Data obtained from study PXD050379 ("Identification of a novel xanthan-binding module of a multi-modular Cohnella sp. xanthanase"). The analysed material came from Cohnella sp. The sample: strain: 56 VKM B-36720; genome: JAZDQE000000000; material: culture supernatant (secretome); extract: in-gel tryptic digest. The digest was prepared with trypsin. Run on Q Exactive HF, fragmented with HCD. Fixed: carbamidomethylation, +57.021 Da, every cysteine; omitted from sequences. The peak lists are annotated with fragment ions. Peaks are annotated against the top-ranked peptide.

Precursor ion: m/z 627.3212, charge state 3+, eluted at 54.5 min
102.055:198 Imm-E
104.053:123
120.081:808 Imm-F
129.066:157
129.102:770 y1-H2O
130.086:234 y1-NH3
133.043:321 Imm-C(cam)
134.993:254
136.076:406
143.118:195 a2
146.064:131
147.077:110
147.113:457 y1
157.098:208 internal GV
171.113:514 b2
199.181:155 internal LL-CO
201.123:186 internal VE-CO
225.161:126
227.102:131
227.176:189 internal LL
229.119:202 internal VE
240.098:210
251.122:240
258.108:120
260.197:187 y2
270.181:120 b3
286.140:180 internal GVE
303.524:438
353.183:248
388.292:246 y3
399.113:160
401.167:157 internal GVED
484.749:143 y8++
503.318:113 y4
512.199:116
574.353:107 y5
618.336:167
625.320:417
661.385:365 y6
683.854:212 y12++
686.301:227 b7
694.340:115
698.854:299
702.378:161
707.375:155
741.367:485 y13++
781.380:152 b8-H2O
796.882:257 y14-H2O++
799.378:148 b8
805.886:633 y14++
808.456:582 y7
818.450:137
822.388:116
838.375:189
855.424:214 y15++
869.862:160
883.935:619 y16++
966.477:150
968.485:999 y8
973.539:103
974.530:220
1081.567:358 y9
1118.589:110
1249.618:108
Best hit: LGVEDGDLLCFSADKLK
Confidence in the match: almost certain
Runners-up: nothing close
Modified residues: only the fixed ones
Monoisotopic mass: 1878.9397 Da
Share of listed intensity explained: 66%